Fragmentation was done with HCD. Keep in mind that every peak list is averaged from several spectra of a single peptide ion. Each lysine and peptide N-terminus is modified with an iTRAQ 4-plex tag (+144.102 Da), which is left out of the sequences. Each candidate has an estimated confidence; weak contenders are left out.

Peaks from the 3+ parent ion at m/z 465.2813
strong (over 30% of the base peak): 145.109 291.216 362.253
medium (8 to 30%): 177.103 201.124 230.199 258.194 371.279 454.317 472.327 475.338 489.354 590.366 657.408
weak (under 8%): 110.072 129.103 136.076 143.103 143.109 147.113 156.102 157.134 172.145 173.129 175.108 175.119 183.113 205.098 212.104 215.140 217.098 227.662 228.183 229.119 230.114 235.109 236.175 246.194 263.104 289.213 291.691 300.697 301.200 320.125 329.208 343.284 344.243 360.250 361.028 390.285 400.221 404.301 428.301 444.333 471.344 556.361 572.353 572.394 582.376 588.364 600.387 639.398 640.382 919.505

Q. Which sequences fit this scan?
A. IITQGFDIAK (0.99)

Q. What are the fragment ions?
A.
145.109,tag ion
177.103,internal-GF-CO
201.124,internal-DI-CO
205.098,internal-GF
212.104,internal-TQ-H2O
215.140,internal-IT
229.119,internal-DI
230.114,internal-TQ
230.199,a1
235.109,internal-FD-CO
258.194,b1
263.104,internal-FD
291.216,y1
320.125,internal-GFD
343.284,a2
344.243,y2-H2O
362.253,y2
371.279,b2
400.221,internal-ITQG
444.333,a3
454.317,b3-H2O
472.327,b3
475.338,y3
572.353,y4-H2O
572.394,a4
582.376,b4-H2O
590.366,y4
600.387,b4
639.398,b5-H2O
640.382,b5-NH3
657.408,b5
919.505,b7

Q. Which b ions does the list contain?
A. b1, b2, b3, b4, b5 and b7.

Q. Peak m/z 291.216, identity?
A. The signal at m/z 291.216 corresponds to y1, namely the last residue (K), charge 1+.

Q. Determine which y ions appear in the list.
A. y1, y2, y3 and y4.